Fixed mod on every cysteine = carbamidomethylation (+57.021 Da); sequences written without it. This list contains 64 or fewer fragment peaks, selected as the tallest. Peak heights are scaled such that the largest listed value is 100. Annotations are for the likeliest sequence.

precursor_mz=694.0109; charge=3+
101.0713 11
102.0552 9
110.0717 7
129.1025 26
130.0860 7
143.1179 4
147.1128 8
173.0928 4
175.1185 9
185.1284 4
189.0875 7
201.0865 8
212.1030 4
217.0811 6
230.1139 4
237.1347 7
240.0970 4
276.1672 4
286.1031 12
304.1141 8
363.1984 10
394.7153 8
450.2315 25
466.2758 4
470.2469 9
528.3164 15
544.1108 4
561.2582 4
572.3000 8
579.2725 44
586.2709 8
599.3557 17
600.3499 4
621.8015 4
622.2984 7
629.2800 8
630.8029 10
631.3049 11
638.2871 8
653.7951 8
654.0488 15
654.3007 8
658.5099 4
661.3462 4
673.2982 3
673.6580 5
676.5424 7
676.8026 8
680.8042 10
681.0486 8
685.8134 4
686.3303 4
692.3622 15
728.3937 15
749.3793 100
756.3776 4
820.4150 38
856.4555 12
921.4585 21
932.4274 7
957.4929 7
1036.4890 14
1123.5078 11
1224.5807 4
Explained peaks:
ion	m/z
y1	175.1185
y2	276.1672
y3	363.1984
y4	450.2315
y5	579.2725
y6	692.3622
y7	749.3793
y8	820.4150
y9	921.4585
y10	1036.4890
y11	1123.5078
y12	1224.5807
b5	528.3164
b6	599.3557
b7	728.3937
b8	856.4555
b9	957.4929
b12++	630.8029
y5-H2O	561.2582
y18-NH3++	932.4274
b9-H2O++	470.2469
b12-H2O++	621.8015
b12-NH3++	622.2984
b14-NH3++	686.3303
internal TA	173.0928
internal LA	185.1284
internal TS	189.0875
internal AE	201.0865
internal QT-H2O	212.1030
internal DT	217.0811
internal QT	230.1139
internal TSD-H2O	286.1031
internal TSD	304.1141
imm. Q	101.0713
imm. E	102.0552
b12++ isotope	631.3049
Interpretation: KAQSLAEQTSDTAGLESSTR - 99%
PTMs: none
Elemental formula: C83H142N26O36
Share of listed intensity explained: 71%
Cleavages seen: 15 of 19
Protein: Transcriptional repressor NF-X1 (NFX1, Q12986)
Precursor neutral mass: 2079.011 Da
Stretches of unproven order: K1-L5

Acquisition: Sample from Homo sapiens. Recorded for this sample: strain: HEK293T; medium: DMEM with 10% fetal calf serum and 2 mM glutamine; method: Q Exactive, HCD, label-free. The sample was digested using trypsin. Fragmentation technique: HCD.